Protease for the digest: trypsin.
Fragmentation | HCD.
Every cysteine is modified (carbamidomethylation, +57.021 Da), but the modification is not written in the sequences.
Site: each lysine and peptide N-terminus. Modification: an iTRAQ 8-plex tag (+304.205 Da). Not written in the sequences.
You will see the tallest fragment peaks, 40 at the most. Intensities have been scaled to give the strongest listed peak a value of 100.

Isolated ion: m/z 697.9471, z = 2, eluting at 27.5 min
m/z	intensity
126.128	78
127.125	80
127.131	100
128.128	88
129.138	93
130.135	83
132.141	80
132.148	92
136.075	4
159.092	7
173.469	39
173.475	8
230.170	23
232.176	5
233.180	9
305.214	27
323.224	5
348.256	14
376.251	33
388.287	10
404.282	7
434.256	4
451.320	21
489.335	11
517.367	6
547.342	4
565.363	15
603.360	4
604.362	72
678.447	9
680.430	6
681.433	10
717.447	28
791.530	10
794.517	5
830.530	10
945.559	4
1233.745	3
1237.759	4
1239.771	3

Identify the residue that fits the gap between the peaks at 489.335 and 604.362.
A difference of 115.027 is observed; it matches aspartate (D), residue mass 115.027.

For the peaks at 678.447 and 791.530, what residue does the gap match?
Delta = 113.083; match: leucine or isoleucine (L/I) (residue mass 113.084).

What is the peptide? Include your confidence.
1. ALDLLNK, confident, 99%

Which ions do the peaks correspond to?
* 305.21 = intact tag
* 348.26 = a1
* 376.25 = b1
* 451.32 = y1
* 489.34 = b2
* 565.36 = y2
* 604.36 = b3
* 678.45 = y3
* 717.45 = b4
* 791.53 = y4
* 830.53 = b5

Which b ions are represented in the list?
b1, b2, b3, b4 and b5.

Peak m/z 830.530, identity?
The peak at m/z 830.530 belongs to b5, i.e. the first 5 residues (ALDLL), charge 1+.

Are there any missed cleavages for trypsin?
No missed sites.